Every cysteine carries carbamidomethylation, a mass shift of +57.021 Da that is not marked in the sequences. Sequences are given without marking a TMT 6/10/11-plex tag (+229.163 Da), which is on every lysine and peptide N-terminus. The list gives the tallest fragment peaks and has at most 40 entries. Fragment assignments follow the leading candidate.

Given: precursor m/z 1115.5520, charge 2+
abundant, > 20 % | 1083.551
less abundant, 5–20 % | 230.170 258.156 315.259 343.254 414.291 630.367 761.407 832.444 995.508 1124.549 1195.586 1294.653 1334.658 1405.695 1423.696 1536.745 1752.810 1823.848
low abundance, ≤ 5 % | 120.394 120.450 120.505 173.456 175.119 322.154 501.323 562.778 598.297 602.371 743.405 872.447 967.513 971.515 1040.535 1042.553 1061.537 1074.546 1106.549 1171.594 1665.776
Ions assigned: y1 at 175.12; y2 at 322.15; y10 at 1106.55; b1 at 343.25; b2 at 414.29; b3 at 501.32; b4 at 630.37; b5 at 761.41; b6 at 832.44; b7 at 995.51; b8 at 1124.55; b9 at 1195.59; b10 at 1294.65; b11 at 1423.70; y2-CH4SO at 258.16; y7-CH4SO at 743.41; y8-CH4SO at 872.45; y9-CH4SO at 971.52; y10-CH4SO at 1042.55; y11-CH4SO at 1171.59; y12-CH4SO at 1334.66; y14-CH4SO at 1536.75; y15-CH4SO at 1665.78; y16-CH4SO at 1752.81; y17-CH4SO at 1823.85; b11-H2O at 1405.70; a1 at 315.26; a4 at 602.37; a7 at 967.51; p-CH4SO++ at 1083.55; intact tag at 230.17
Putative peptide: IASEMAYEAVELTAAEM[+15.9949]R - 99%
Formula: C92[13C]4H157N22[15N]O33S2
Mass error: +1.5 ppm
Matched intensity: 92%
Bonds covered: 13 of 17
Taxon: Homo sapiens
Precursor neutral mass: 2229.089 Da
Order taken from the database: L12-E16

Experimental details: Sample origin: Homo sapiens. Conditions of this sample: material: sperm from semen; clinical group: normal. Proteins were cut into peptides with trypsin. Acquisition details: instrument Orbitrap Fusion, fragmentation HCD.